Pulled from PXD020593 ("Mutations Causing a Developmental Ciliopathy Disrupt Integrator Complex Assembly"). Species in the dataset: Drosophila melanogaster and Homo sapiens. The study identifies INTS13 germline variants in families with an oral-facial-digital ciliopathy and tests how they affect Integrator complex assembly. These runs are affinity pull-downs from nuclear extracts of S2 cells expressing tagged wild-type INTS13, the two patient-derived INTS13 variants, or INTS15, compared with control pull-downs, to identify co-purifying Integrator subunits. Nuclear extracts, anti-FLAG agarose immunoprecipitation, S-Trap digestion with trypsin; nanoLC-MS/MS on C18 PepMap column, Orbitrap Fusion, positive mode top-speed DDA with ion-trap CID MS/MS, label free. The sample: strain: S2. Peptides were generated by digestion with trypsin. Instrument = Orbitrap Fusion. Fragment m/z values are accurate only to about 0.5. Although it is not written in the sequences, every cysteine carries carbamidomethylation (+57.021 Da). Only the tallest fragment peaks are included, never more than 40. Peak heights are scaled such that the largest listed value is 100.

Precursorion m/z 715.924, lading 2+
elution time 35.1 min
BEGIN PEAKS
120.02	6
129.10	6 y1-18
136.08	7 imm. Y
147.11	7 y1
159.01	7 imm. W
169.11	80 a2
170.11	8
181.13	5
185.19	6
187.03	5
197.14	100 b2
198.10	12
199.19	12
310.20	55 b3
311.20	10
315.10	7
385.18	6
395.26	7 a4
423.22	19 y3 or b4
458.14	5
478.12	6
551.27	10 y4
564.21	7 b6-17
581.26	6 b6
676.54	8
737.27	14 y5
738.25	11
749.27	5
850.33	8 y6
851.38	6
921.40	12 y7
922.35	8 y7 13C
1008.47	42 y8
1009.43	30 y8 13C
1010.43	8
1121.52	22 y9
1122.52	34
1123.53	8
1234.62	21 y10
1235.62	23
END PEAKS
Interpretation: PVIISALWQYIK
P(correct): 99%
Modified residues: none
Molecular formula: C71H111N15O16
Theoretical neutral mass: 1429.8333 Da
Bond coverage: 8 of 11
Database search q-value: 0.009